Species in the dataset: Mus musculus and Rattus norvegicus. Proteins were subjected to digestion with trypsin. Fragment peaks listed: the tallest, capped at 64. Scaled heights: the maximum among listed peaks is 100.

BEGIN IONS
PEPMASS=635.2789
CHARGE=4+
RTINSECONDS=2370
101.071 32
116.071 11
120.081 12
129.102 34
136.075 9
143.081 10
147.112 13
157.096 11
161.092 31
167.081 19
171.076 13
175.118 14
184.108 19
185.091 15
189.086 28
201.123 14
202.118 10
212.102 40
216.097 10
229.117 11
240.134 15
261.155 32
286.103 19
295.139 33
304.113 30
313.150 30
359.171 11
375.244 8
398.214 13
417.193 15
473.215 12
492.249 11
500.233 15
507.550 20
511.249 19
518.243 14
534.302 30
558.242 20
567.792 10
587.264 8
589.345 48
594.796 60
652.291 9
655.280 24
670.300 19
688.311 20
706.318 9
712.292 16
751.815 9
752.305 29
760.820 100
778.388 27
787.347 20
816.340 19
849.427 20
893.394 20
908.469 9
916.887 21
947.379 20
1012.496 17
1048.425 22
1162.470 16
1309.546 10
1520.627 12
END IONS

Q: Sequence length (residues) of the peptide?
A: 22 amino acid residues.

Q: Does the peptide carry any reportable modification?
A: Yes. To be listed: carbamidomethylation on C16 and carbamidomethylation on C19.

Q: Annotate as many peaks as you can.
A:
imm(Q): 101.071
imm(F): 120.081
y1-H2O: 129.102
y1: 147.112
int PS-CO: 157.096
a2: 161.092
int PS-H2O: 167.081
b2-H2O: 171.076
int PN-CO: 184.108
int PS: 185.091
b2: 189.086
int DL-CO: 201.123
int PN: 212.102
int SQ: 216.097
int DL: 229.117
y2: 261.155
b3-H2O: 286.103
int PSQ-H2O: 295.139
b3: 304.113
int PSQ: 313.150
int PNF: 359.171
y3: 398.214
b4: 417.193
int PNFN: 473.215
b5-H2O: 500.233
y12^3+: 507.550
b5: 518.243
y4: 558.242
b6-H2O: 587.264
y10^2+: 655.280
b7-H2O: 688.311
b7: 706.318
y11^2+: 712.292
y12-H2O^2+: 751.815
y12-NH3^2+: 752.305
y12^2+: 760.820
y6: 787.347
y13-NH3^2+: 816.340
y15^2+: 916.887
y7: 947.379
y8: 1048.425
y9: 1162.470
y10: 1309.546
y12: 1520.627

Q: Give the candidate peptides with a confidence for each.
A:
* TSDLTSTPSQPNFNTC(+57.02)TQC(+57.02)HNK (confidence 0.99)

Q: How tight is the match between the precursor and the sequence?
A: Computed m/z 635.2801, giving -1.8 ppm error.

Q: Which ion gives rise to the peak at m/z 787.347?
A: The peak at m/z 787.347 is y6: the last 6 residues (TQCHNK), charge 1+.